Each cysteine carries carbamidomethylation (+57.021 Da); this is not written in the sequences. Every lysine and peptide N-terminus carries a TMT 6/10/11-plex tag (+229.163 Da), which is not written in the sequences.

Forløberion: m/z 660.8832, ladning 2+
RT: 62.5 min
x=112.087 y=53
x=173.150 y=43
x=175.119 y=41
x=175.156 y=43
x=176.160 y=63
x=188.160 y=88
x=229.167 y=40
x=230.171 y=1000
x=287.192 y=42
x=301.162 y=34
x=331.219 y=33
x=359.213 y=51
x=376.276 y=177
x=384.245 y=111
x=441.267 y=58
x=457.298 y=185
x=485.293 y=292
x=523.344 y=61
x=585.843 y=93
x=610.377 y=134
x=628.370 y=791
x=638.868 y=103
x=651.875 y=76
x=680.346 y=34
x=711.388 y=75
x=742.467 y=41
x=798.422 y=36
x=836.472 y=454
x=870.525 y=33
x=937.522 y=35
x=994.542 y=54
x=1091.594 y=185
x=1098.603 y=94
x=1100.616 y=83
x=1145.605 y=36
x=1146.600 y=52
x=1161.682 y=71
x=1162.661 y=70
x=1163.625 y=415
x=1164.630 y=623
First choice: PGTPESFK
Reliability: near certain
PTMs: only the fixed ones
Chemical formula: C55[13C]8H99N11[15N]2O17
Calculated monoisotopic mass: 1319.7491 Da
Precursor mass error: +2.1 ppm
Matched intensity: 45%
Backbone bonds with an ion: 6 of 7
Order taken from the database: P4-E5
Ion assignments:
whole tag: 230.171
y1: 376.276
b2: 384.245
a3: 457.298
b3: 485.293
y2: 523.344
y3: 610.377
precursor-H2O^2: 651.875
b5: 711.388
b6: 798.422
y5: 836.472
y6: 937.522
y7: 994.542

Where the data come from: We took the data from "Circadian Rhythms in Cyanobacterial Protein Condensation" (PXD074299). The sample was sourced from Synechococcus elongatus PCC 7942 = FACHB-805. The sample: strain: PCC 7942; time: dusk; extract: insoluble pellet fraction. The digestion used trypsin. Setup: Orbitrap Fusion Lumos, HCD.